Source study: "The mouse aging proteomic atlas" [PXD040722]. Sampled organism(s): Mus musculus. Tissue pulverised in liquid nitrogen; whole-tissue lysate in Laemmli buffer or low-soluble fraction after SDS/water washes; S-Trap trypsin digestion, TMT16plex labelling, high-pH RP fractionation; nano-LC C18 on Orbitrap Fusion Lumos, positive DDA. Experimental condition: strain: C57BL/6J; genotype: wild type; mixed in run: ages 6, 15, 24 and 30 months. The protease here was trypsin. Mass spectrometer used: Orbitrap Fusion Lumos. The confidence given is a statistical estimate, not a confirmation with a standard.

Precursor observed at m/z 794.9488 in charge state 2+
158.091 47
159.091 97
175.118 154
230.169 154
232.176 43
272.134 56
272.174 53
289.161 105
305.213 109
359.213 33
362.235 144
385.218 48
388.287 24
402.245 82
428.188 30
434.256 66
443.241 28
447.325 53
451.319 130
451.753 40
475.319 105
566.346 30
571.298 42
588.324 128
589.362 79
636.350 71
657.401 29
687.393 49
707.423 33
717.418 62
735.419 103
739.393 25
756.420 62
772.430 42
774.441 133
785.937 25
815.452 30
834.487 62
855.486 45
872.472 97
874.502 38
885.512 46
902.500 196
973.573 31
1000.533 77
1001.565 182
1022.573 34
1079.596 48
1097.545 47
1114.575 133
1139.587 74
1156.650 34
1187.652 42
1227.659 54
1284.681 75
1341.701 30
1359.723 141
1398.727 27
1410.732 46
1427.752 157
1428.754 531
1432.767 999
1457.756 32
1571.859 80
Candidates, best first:
1) (+304.21)-GINQGQVWIGGR: confident
Chemical formula: C64[13C]7H114N20[15N]2O19 | Mass error: +1.5 ppm | Bonds covered: 10 of 11 | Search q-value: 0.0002 | From protein: Bone marrow proteoglycan (Prg2, Q61878) | Protein positions: 152-163 | Species: Mus musculus | Observed mass: 1587.883 Da | Order not fixed by the main ion series: none
Peak identities:
m/z 902.500: b6
m/z 1001.565: b7
m/z 175.118: y1
m/z 362.235: b1
m/z 1114.575: y10
m/z 774.441: b5
m/z 588.324: y5
m/z 305.213: whole tag
m/z 289.161: y3
m/z 475.319: b2
m/z 159.091: immonium W
m/z 872.472: y8
m/z 402.245: y4
m/z 589.362: b3
m/z 1000.533: y9
m/z 717.418: b4
m/z 272.134: y3-NH3
m/z 1227.659: y11
m/z 447.325: a2
m/z 687.393: y6
m/z 385.218: y4-NH3
m/z 1097.545: y10-NH3
m/z 158.091: y1-NH3
m/z 1187.652: b8
m/z 571.298: y5-NH3
m/z 874.502: a6
m/z 973.573: a7
m/z 815.452: y7
m/z 428.188: internal NQGQ
m/z 785.937: parent-H2O++